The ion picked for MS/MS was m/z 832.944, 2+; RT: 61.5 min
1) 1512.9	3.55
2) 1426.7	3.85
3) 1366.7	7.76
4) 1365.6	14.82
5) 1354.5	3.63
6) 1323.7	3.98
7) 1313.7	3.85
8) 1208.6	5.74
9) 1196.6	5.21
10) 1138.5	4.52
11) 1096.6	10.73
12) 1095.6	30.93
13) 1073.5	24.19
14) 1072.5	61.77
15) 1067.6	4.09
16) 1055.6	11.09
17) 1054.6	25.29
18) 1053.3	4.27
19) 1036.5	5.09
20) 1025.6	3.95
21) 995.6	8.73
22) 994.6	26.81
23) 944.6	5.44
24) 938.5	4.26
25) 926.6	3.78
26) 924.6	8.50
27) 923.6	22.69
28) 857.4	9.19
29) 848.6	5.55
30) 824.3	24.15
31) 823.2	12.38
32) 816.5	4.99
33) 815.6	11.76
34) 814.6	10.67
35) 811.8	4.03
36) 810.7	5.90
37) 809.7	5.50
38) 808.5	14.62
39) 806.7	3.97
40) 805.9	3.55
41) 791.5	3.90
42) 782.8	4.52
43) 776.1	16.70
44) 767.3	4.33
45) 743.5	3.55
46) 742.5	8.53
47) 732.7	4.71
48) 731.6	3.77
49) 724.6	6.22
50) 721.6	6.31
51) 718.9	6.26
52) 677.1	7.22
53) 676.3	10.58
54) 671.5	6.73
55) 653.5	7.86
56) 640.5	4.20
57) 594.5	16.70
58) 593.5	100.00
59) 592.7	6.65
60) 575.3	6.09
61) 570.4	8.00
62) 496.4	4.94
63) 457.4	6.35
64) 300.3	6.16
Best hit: LDLDLTADSQPPVFK[Label:13C(6)]
Confidence: near certain, 99%
Chemical formula: C69[13C]6H119N17O25; Calculated monoisotopic mass: 1663.8764 Da; Backbone bonds with an ion: 12 of 14; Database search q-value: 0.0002; Order not fixed by the main ion series: L1-D2, P12-V13
Fragment matches: y2 (300.3) | b4 (457.4) | y4 (496.4) | b5 (570.4) | y5 (593.5) | y5 13C (594.5) | b6 (671.5) | y13 2+ (718.9) | y6 (721.6) | b7-H2O (724.6) | b7 (742.5) | b7 13C (743.5) | y7-NH3 (791.5) | y7 (808.5) | y7 13C (809.7) | prec-H2O 2+ (824.3) | b8 (857.4) | y8 (923.6) | y8 13C (924.6) | b9-H2O (926.6) | b9 (944.6) | y9 (994.6) | y9 13C (995.6) | b10-H2O (1054.6) | b10 (1072.5) | b10 13C (1073.5) | y10 (1095.6) | y10 13C (1096.6) | y12 (1323.7) | b13 (1365.6) | b13 13C (1366.7) | b14 (1512.9)

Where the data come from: The sample under study is from Homo sapiens. SILAC heavy/light cells mixed, anti-FLAG iChIP, short SDS-PAGE cut into 6 gel pieces, in-gel trypsin digestion; nano-LC C18 reversed phase on LTQ Orbitrap Velos. Experimental condition: strain: HCT116; material: cells; treatment: anti-FLAG immunoprecipitation (iChIP of p16INK4A locus). enzyme=trypsin. Tandem mass spectra were obtained on LTQ Orbitrap Velos by means of CID fragmentation. Fragments were measured at unit resolution, so match them within 0.5 m/z.